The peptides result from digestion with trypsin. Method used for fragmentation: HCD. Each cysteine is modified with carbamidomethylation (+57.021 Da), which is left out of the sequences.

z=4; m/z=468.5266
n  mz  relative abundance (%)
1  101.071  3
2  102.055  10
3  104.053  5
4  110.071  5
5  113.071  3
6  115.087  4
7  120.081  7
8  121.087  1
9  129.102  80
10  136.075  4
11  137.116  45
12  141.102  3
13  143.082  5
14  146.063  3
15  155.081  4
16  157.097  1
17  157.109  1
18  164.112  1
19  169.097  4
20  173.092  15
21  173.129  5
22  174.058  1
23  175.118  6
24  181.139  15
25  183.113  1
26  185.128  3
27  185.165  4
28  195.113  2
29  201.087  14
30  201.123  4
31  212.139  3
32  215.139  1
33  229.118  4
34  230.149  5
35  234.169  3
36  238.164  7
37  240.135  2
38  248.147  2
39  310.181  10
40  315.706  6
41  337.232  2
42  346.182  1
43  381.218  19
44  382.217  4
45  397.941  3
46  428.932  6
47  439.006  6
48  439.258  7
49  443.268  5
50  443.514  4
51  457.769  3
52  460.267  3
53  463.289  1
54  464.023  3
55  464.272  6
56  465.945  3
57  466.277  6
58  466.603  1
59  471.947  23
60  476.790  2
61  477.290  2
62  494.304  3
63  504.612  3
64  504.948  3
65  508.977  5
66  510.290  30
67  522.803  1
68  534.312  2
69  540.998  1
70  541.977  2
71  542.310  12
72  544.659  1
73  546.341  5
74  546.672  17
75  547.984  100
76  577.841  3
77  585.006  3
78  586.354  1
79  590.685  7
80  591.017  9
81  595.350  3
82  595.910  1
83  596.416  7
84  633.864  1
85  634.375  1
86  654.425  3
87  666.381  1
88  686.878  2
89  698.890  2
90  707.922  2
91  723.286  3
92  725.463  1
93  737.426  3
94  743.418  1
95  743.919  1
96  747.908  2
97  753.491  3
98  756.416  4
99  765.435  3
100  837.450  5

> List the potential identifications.
TKLDELKRQEVSRLR
Certainty: almost certain
Next best: none found

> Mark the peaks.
{"imm Q": 101.071, "imm E": 102.055, "y1-H2O+": 157.109, "y1+": 175.118, "b2-H2O+": 212.139, "b2+": 230.149, "y5++": 315.706, "y10+++": 428.932, "p-H2O++++": 464.023, "p-NH3++++": 464.272, "y11+++": 471.947, "y12+++": 510.290, "y13+++": 547.984, "y9-NH3++": 577.841, "y9++": 586.354, "y14+++": 590.685, "y14+++ 13C": 591.017, "y12-NH3++": 756.416}

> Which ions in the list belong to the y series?
y1, y5, y9, y10, y11, y12, y13 and y14.

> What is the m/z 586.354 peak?
Ion y9++ is the peak at m/z 586.354: the last 9 residues (KRQEVSRLR), charge 2+.

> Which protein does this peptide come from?
Nucleobindin-1 (NUCB1, Q02818), residues 98 to 112.